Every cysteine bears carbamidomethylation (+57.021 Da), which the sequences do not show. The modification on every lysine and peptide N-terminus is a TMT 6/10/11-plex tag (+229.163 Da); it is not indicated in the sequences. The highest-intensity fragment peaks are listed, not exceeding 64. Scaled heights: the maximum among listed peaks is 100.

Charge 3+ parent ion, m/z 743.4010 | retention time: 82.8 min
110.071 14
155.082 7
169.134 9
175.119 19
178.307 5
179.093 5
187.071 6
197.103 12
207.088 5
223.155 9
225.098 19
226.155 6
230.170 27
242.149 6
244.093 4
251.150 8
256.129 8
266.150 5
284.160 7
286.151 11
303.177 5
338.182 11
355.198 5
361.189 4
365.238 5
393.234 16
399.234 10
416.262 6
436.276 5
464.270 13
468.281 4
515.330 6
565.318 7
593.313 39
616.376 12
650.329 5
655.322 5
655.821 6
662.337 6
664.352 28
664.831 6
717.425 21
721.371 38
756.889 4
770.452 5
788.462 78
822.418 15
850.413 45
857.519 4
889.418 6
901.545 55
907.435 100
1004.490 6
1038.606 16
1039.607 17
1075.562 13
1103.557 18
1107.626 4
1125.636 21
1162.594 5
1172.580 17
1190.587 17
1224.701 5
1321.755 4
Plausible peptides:
* YAEAGEGPVSHLATTVLQR (secure)
PTMs: only the fixed ones; Formula: C95[13C]4H159N26[15N]O31; Monoisotopic mass: 2227.1800 Da; Matched intensity: 92%; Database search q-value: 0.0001; Source protein: Microsomal triglyceride transfer protein large subunit (Mttp, O08601); Residues whose order the peaks leave open: none
Fragment ions: Imm-H 110.071, int. GP 155.082, y(1)+ 175.119, int. GE 187.071, int. SH-CO 197.103, int. SH-H2O 207.088, int. HL-CO 223.155, int. SH 225.098, tag ion 230.170, int. LQ 242.149, int. GEG 244.093, int. HL 251.150, int. PVS-H2O 266.150, int. PVS 284.160, y(2)-NH3+ 286.151, y(2)+ 303.177, int. SHL 338.182, a(1)+ 365.238, b(1)+ 393.234, y(3)-NH3+ 399.234, y(3)+ 416.262, a(2)+ 436.276, b(2)+ 464.270, y(4)+ 515.330, a(3)+ 565.318, b(3)+ 593.313, y(5)+ 616.376, b(11)-H2O++ 655.322, b(11)-H2O++ 13C 655.821, b(4)+ 664.352, y(6)+ 717.425, b(5)+ 721.371, y(7)-H2O+ 770.452, y(7)+ 788.462, a(6)+ 822.418, b(6)+ 850.413, b(7)-H2O+ 889.418, y(8)+ 901.545, b(7)+ 907.435, b(8)+ 1004.490, y(9)+ 1038.606, y(9)+ 13C 1039.607, a(9)+ 1075.562, b(9)+ 1103.557, y(10)-H2O+ 1107.626, y(10)+ 1125.636, a(10)+ 1162.594, b(10)-H2O+ 1172.580, b(10)+ 1190.587, y(11)+ 1224.701, y(12)+ 1321.755

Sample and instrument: The specimen is from Mus musculus. Gnotobiotic mice were colonized with a bacterial consortium, a fungal consortium, both, or kept germ-free to study how gut fungi change the host proteome. Jejunal tissue was analysed with TMT 6-plex labelling, with several samples mixed in each run. Recorded for this sample: material: jejunal tissue. Proteolysis: trypsin. Mass spectrometer: Orbitrap Fusion Lumos. Fragmentation method: HCD.